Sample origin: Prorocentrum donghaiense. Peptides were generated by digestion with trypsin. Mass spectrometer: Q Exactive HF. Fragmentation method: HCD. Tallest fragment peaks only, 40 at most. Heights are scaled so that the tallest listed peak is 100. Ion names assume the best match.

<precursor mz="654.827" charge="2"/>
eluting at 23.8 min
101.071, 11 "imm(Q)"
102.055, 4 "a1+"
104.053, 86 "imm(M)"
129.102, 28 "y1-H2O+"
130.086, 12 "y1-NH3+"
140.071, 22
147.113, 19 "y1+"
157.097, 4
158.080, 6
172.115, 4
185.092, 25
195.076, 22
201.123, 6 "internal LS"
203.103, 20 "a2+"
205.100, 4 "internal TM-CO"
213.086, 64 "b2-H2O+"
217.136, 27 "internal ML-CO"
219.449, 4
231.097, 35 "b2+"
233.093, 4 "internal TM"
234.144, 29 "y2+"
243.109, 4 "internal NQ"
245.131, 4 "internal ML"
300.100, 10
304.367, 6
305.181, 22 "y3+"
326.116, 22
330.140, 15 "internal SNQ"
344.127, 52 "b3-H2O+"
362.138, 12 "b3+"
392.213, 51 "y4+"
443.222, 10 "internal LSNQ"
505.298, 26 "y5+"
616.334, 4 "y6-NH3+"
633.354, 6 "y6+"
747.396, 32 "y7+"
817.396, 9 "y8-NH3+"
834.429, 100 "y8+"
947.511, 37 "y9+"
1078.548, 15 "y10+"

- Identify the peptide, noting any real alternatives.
  ETMLSNQLSASK (0.99)